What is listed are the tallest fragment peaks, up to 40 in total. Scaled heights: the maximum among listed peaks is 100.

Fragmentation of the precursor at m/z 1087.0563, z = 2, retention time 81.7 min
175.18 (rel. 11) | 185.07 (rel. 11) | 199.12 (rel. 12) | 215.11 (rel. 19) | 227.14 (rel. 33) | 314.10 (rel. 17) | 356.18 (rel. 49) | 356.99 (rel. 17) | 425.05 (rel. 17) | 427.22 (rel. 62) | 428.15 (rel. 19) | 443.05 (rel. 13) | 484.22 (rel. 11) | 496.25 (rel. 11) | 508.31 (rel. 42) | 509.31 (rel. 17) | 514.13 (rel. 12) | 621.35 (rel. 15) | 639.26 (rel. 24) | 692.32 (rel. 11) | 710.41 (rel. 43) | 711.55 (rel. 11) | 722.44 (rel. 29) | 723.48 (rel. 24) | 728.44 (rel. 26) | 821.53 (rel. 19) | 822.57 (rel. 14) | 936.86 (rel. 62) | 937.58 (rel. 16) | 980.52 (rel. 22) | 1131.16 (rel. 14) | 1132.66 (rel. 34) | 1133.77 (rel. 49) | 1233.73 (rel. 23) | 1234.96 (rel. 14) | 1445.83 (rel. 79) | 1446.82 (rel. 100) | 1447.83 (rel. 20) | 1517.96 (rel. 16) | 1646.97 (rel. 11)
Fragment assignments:
1445.83: y13+
936.86: y17++
710.41: b7-H2O+
508.31: y4+
1132.66: y10+
722.44: y6+
728.44: b7+
639.26: b6-H2O+
1233.73: y11+
821.53: y7+
215.11: b2+
509.31: y4+ isotope
621.35: y5+
175.18: y1+
711.55: b7-H2O+ isotope
Assignment: TLSPEEAPDTPTIVTIGFER
Reliability: very high
Mods: none
Formula: C96H153N23O34
Theoretical neutral mass: 2172.0950 Da
Precursor error: +1.4 ppm
Matched intensity: 43%
Bond coverage: 10 of 19
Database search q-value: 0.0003
Protein: Argininosuccinate synthase (argG, A0A1S1P3R3)
Residues: 217-236
Protein's organism: Methylorubrum extorquens
Neutral mass: 2172.098 Da
Order not shown by the fragments: T1-L2, P4-A7, P8-D9, P11-I13, G17-E19

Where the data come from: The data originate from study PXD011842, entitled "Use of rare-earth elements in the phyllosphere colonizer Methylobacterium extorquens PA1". The specimen is from Methylorubrum extorquens PA1. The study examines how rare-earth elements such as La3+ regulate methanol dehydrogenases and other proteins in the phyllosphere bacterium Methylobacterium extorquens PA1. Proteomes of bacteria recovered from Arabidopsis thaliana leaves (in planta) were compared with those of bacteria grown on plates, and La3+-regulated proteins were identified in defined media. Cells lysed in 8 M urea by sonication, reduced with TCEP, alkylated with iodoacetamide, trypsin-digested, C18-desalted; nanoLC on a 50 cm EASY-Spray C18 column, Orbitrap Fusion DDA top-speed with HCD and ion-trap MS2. Sample conditions: strain: PA1; material: bacterial cells. enzyme=trypsin. Mass spectrometer: Orbitrap Fusion. Fragmentation method: HCD. The fragment scans are low resolution (about ±0.5 m/z).